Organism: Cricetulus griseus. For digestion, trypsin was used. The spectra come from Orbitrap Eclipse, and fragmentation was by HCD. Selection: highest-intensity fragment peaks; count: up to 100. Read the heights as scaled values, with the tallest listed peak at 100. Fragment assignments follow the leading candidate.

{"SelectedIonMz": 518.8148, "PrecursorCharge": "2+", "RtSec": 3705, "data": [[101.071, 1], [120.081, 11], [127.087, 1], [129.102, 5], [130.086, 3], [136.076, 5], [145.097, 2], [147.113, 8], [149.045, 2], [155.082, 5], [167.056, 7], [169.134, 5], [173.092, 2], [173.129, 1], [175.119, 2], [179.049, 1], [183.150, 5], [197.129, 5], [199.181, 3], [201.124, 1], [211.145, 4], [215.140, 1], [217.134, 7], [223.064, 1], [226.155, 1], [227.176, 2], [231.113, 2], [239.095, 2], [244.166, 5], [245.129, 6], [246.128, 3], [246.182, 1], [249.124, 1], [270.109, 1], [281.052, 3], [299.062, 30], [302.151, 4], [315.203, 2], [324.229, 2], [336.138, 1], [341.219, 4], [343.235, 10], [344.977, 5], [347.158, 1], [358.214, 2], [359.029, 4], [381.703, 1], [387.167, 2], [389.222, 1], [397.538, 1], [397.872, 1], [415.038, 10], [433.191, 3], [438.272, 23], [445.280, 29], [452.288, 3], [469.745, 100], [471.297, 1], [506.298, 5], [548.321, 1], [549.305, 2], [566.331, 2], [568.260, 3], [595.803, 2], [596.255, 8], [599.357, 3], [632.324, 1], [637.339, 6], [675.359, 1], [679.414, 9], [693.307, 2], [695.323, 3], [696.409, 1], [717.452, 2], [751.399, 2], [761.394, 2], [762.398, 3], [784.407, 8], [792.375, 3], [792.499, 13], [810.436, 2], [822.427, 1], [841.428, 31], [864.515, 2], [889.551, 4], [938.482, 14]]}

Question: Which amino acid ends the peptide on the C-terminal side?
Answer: K, lysine.

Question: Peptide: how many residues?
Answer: The peptide is 9 residues long.

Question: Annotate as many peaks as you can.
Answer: 147.113 y1; 244.166 y2; 341.219 y3; 438.272 y4; 566.331 y5; 679.414 y6; 792.499 y7; 889.551 y8; 445.280 y8^2+; 245.129 b2; 358.214 b3; 471.297 b4; 599.357 b5; 696.409 b6; 129.102 y1-H2O; 130.086 y1-NH3; 226.155 y2-H2O; 549.305 y5-NH3; 217.134 a2; 324.229 int. PLL; 452.288 int. PLLQ; 101.071 Imm-Q; 120.081 Imm-F

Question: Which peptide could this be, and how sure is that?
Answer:
#1 FPLLQPPPK 99%
Likely co-fragmented peptide: VPGFMYPVK [z=2] - 197.129 b2; 246.182 y2; 343.235 y3; 506.298 y4; 637.339 y5; 695.323 b6; 784.407 y6; 792.375 b7; 841.428 y7; 938.482 y8